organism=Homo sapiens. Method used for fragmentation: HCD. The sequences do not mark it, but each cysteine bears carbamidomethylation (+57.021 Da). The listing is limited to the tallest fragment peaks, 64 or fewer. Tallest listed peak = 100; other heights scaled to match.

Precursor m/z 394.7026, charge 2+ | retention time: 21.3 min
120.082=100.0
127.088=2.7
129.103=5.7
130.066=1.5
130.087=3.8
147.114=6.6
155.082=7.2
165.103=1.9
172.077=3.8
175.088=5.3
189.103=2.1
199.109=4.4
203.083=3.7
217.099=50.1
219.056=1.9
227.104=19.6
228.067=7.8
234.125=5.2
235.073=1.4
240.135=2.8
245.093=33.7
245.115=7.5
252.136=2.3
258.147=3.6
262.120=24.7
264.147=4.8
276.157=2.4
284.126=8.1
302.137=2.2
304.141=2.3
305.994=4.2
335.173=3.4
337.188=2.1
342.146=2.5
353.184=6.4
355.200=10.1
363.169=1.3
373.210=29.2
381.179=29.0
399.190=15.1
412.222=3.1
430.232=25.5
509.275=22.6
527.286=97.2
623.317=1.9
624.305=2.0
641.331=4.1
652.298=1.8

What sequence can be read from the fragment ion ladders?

For the precursor at m/z 394.7026 in charge state 2+, the neutral mass is 787.391 Da.

Series: y; read from: C-terminus; start: water plus a proton (19.018):
y1 147.114: +128.096 = K
y2 276.157: +129.043 = E
y3 373.210: +97.053 = P
y4 430.232: +57.022 = G
y5 527.286: +97.054 = P
y6 641.331: +114.045 = N
From the last y ion to the whole peptide (MH+): 147.07 = F

The sequence assigned to this spectrum is FNPGPEK, and its computed mass is 787.386 Da.

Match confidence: near certain
Marked peaks: 147.114 -> y1, 276.157 -> y2, 373.210 -> y3, 430.232 -> y4, 527.286 -> y5, 264.147 -> y5++, 641.331 -> y6, 262.120 -> b2, 129.103 -> y1-H2O, 130.087 -> y1-NH3, 258.147 -> y2-H2O, 355.200 -> y3-H2O, 412.222 -> y4-H2O, 509.275 -> y5-H2O, 623.317 -> y6-H2O, 624.305 -> y6-NH3, 245.093 -> b2-NH3, 342.146 -> b3-NH3, 234.125 -> a2, 127.088 -> PG-CO internal, 155.082 -> PG internal, 199.109 -> PE-CO internal, 227.104 -> PE internal, 252.136 -> PGP internal, 284.126 -> GPE internal, 381.179 -> PGPE internal, 120.082 -> immonium F